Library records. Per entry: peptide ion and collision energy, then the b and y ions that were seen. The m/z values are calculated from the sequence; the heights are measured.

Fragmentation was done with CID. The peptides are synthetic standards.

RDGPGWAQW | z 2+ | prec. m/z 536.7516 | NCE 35
205.097[37%] y1
272.135[6%] b2
329.157[5%] b3
333.156[19%] y2
335.159[3%] b6++
370.677[12%] b7++
404.193[34%] y3
426.210[11%] b4
434.707[21%] b8++
483.231[7%] b5
590.272[3%] y4
647.294[1%] y5
669.310[79%] b6
740.347[45%] b7
744.346[5%] y6
801.368[5%] y7
868.406[100%] b8

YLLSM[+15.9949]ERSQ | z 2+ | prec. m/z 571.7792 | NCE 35
234.108[4%] y2
260.130[5%] y4++
277.155[46%] b2
333.647[3%] y5++
390.210[21%] y3
433.705[56%] y7++
455.229[1%] b7++
477.271[6%] b4
490.247[11%] y8++
498.745[15%] b8++
519.252[22%] y4
624.306[7%] b5
666.288[21%] y5
753.320[84%] y6
866.404[100%] y7
909.450[12%] b7
979.488[3%] y8
996.482[17%] b8

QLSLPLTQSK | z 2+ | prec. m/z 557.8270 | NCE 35
234.145[1%] y2
242.150[5%] b2
288.671[3%] y5++
329.182[3%] b3
337.198[5%] y6++
362.203[3%] y3
393.740[3%] y7++
437.256[3%] y8++
442.266[4%] b4
463.251[7%] y4
539.319[30%] b5
576.335[3%] y5
652.403[1%] b6
673.388[100%] y6
786.472[4%] y7
873.504[20%] y8
968.541[3%] b9
986.588[1%] y9

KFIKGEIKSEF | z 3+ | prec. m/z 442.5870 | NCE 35
166.086[12%] y1
195.131[1%] b3++
259.178[5%] b4++
352.211[2%] b6++
382.161[8%] y3
389.255[4%] b3
405.206[1%] y7++
408.753[2%] b7++
469.253[11%] y8++
472.800[3%] b8++
510.256[5%] y4
516.316[6%] b9++
517.350[7%] b4
525.795[31%] y9++
580.837[14%] b10++
599.329[100%] y10++
623.340[10%] y5
809.404[8%] y7
816.498[3%] b7
937.499[2%] y8

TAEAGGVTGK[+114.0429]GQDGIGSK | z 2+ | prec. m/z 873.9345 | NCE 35
291.166[16%] y3
302.135[3%] b3
373.172[4%] b4
404.250[3%] y4
430.193[4%] b5
461.272[33%] y5
487.215[5%] b6
522.259[2%] b11++
530.773[1%] y10++
576.299[14%] y6
581.297[6%] y11++
586.283[16%] b7
630.831[4%] y12++
659.341[9%] y13++
687.331[10%] b8
687.852[29%] y14++
704.357[7%] y7
723.371[58%] y15++
728.855[2%] b15++
744.352[5%] b9
761.379[69%] y8
787.892[33%] y16++
800.882[3%] b17++
823.411[6%] y17++
986.490[30%] b10
1003.517[16%] y9
1043.512[7%] b11
1060.538[68%] y10
1161.586[100%] y11
1171.570[10%] b12
1260.654[10%] y12
1286.597[26%] b13
1317.676[16%] y13
1343.619[2%] b14
1374.697[20%] y14
1445.734[5%] y15
1456.703[19%] b15
1513.724[4%] b16
1600.756[3%] b17

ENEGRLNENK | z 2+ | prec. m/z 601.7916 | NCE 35
244.093[29%] b2
261.156[58%] y2
350.175[1%] b6++
373.135[11%] b3
387.217[1%] y6++
390.198[4%] y3
407.196[5%] b7++
415.728[12%] y7++
430.157[4%] b4
471.717[13%] b8++
480.249[25%] y8++
504.241[17%] y4
528.739[16%] b9++
537.270[64%] y9++
586.258[100%] b5
617.325[21%] y5
699.342[16%] b6
773.426[11%] y6
813.385[28%] b7
830.448[36%] y7
942.428[99%] b8
959.490[16%] y8
1056.470[51%] b9
1073.533[1%] y9

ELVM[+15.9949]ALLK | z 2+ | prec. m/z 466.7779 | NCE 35
147.113[42%] y1
243.134[8%] b2
260.197[100%] y2
296.180[17%] y5++
345.715[75%] y6++
373.281[33%] y3
444.318[58%] y4
591.353[58%] y5
690.422[33%] y6
786.443[8%] b7